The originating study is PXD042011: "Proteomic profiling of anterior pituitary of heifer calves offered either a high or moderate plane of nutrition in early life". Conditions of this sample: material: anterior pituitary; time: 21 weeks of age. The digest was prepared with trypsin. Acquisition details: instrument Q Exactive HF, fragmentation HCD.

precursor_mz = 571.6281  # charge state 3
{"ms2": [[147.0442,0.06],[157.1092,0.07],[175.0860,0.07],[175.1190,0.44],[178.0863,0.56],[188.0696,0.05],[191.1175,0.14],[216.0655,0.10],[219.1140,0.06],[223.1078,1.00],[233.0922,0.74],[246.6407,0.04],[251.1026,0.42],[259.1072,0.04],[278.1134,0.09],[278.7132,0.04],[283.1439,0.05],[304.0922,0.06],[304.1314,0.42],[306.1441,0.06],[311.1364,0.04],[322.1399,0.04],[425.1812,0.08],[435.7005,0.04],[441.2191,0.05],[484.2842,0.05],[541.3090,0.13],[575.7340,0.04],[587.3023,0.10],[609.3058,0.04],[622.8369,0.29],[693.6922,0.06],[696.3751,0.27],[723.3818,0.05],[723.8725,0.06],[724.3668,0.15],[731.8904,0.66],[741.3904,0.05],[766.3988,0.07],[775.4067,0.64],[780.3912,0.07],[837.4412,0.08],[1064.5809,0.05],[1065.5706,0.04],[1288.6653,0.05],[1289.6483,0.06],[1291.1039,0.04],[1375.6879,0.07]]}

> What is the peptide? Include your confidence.
YSAFYNLLHC(+57.02)LRR - confident

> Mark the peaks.
223.11  a2
233.09  b2-H2O
731.89  y11^2+
775.41  y12^2+
175.12  y1
251.10  b2
304.13  b3-H2O
622.84  y9^2+
696.38  y10^2+
724.37  y5-NH3
191.12  AF-CO internal
541.31  y8^2+
587.30  y4-NH3
278.11  YN internal
425.18  FYN internal
157.11  y1-H2O
766.40  y12-H2O^2+
219.11  AF internal
306.14  SAF internal
484.28  y7^2+
741.39  y5
283.14  FY-CO internal
723.38  y11-NH3^2+
1064.58  y8-NH3
322.14  b3
311.14  FY internal

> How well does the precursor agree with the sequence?
The calculated m/z equals 571.6278; accordingly, the error equals +0.5 ppm.

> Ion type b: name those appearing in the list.
b2 and b3.